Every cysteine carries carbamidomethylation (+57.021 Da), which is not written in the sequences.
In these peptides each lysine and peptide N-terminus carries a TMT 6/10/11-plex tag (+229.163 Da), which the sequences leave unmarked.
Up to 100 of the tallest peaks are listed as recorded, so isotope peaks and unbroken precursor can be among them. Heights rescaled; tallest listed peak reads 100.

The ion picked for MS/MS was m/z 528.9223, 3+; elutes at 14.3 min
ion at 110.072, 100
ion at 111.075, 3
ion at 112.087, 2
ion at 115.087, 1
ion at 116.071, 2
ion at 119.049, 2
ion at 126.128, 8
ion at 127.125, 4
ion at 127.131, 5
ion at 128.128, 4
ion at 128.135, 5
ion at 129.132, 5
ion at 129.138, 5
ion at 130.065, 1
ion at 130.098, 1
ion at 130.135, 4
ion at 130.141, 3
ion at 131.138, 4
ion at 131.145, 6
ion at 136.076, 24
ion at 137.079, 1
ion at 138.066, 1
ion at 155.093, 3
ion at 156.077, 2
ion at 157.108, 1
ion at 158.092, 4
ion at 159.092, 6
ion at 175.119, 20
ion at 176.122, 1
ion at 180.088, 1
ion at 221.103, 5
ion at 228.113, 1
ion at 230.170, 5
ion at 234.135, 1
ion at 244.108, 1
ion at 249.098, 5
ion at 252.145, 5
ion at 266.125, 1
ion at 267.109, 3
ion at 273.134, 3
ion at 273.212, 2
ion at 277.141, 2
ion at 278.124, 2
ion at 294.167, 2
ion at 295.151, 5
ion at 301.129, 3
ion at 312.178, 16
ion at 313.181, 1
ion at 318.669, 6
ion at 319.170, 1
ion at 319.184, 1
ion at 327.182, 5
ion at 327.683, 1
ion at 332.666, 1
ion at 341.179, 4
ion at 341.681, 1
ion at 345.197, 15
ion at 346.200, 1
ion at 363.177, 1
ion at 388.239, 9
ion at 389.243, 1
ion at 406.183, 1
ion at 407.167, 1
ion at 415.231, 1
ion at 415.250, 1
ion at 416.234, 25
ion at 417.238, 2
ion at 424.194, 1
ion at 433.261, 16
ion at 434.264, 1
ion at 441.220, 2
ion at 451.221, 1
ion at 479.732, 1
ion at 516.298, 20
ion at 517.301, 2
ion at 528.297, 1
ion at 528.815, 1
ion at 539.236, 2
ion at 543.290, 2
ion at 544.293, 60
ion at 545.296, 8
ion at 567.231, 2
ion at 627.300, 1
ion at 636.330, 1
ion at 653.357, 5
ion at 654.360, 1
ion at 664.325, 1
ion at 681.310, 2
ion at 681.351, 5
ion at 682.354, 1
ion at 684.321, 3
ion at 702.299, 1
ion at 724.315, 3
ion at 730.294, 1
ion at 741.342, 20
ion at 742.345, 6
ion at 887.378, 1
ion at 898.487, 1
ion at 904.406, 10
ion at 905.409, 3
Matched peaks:
175.12  y1 +R
312.18  y2 +H
441.22  y3 +E
627.30  y4 +W
684.32  y5 +G
741.34  y6 +G
904.41  y7 +Y
345.20  b1 +D
416.23  b2 +A
544.29  b3 +Q
681.35  b4 +H
341.18  b4++
451.22  b6++ +YG
479.73  b7++ +G
157.11  y1-H2O
158.09  y1-NH3
294.17  y2-H2O
295.15  y2-NH3
424.19  y3-NH3
724.32  y6-NH3
887.38  y7-NH3
664.33  b4-NH3
332.67  b4-NH3++
388.24  a2
516.30  a3
653.36  a4
244.11  internal-GW
249.10  internal-EH-H2O
266.13  internal-QH
267.11  internal-EH
273.13  internal-HY-CO
301.13  internal-HY
110.07  Imm-H
112.09  Imm-R-NH3
136.08  Imm-Y
159.09  Imm-W
230.17  whole tag
126.13  tag reporter
127.13  tag reporter
127.13  tag reporter
128.13  tag reporter
128.14  tag reporter
129.13  tag reporter
129.14  tag reporter
130.14  tag reporter
130.14  tag reporter
131.14  tag reporter
131.15  tag reporter
111.08  Imm-H isotope
137.08  Imm-Y isotope
176.12  y1 isotope
313.18  y2 isotope
341.68  b4++ isotope
346.20  b1 isotope
389.24  a2 isotope
417.24  b2 isotope
517.30  a3 isotope
545.30  b3 isotope
654.36  a4 isotope
682.35  b4 isotope
742.35  y6 isotope
905.41  y7 isotope
Ranked matches: {"DAQHYGGWEHR": "99%"}
Modified residues: only the fixed ones | Formula: C67[13C]4H98N21[15N]O20 | Calculated monoisotopic mass: 1583.7432 Da | Protein match: Neutral alpha-glucosidase AB (GANAB, Q14697) | Protein positions: 559-569 | Organism: Homo sapiens | Neutral mass: 1583.745 Da | Residues the ladder does not order: none

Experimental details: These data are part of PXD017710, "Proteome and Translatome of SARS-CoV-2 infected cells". The sample material stems from Homo sapiens. Sample conditions: run type: fraction series; material: cells; fraction: 2. Digestion was done with trypsin. The fragmentation method was HCD, and the measurements were made on Q Exactive HF.